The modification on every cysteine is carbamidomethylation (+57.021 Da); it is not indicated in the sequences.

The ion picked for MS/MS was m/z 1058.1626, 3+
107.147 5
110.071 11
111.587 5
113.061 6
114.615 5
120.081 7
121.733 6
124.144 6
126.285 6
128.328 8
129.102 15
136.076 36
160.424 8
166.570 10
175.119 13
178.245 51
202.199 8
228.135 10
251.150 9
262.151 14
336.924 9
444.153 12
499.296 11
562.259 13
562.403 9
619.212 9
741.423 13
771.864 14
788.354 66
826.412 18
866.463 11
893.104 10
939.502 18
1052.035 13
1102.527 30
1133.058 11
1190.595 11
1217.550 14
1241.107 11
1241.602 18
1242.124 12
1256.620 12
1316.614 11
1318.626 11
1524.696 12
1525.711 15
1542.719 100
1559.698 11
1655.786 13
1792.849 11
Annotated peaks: 175.119: y1+ | 262.151: y2+ | 562.259: y5+ | 788.354: y7+ | 1102.527: y9+ | 1217.550: y10+ | 1316.614: y11+ | 1542.719: y13+ | 771.864: y13++ | 1655.786: y14+ | 1792.849: y15+ | 1133.058: y19++ | 1190.595: y20++ | 1241.107: y21++ | 1241.602: b21++ | 1524.696: y13-H2O+ | 1525.711: y13-NH3+ | 444.153: b4-H2O+ | 251.150: int(HI) | 110.071: immonium H | 136.076: immonium Y
Best hit: MDQSMVTDYPLVHIPEVDWKPENGESR (confidence 0.99)
Mods: none; Formula: C138H210N36O46S2; Monoisotopic mass: 3171.4641 Da; Precursor mass error: +0.6 ppm; Share of listed intensity explained: 58%; Neutral mass: 3171.466 Da; Stretches of unproven order: M1-V6, Y9-V12, P15-E16, W19-K20, N23-E25

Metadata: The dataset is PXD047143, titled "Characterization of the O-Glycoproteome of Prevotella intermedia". Derived from Prevotella intermedia ATCC 25611 = DSM 20706. The sample: strain: ATCC 25611. The enzyme used for digestion was trypsin. Tandem mass spectra were obtained on Orbitrap Fusion Lumos.